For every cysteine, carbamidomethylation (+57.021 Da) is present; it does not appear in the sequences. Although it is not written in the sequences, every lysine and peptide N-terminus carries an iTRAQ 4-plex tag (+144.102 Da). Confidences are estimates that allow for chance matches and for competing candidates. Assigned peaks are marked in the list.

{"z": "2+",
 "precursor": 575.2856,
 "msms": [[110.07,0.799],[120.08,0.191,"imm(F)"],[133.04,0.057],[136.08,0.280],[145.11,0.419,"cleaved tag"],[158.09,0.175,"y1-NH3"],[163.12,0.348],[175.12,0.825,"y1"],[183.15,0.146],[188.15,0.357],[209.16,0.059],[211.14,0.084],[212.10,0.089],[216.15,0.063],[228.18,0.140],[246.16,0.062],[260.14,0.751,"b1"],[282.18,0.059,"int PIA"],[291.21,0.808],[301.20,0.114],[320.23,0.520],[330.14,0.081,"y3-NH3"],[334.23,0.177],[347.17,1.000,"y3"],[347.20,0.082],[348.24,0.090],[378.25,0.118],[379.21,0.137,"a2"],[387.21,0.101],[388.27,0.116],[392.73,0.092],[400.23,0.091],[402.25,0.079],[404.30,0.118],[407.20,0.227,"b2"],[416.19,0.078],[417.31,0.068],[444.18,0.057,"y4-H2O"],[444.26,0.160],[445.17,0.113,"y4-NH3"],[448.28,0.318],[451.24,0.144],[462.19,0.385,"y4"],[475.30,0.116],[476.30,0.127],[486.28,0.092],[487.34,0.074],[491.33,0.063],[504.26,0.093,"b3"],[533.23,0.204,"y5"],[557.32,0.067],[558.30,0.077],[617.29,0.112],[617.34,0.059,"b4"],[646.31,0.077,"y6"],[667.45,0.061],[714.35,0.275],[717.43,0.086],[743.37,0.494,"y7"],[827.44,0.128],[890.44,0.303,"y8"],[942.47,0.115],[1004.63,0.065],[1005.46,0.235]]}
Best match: DFPIAN(deam)GDR
Match probability: 99%
Modifications: deamidation on N6
Calculated monoisotopic mass: 1148.5584 Da
Mass error: -1.5 ppm
Bond coverage: 7 of 8
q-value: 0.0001

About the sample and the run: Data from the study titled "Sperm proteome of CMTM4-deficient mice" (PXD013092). The sample was sourced from Mus musculus. Conditions of this sample: material: sperm; itraq mix: Cmtm4 knockout and wild type. Protease: trypsin. What were the spectra measured on? Q Exactive.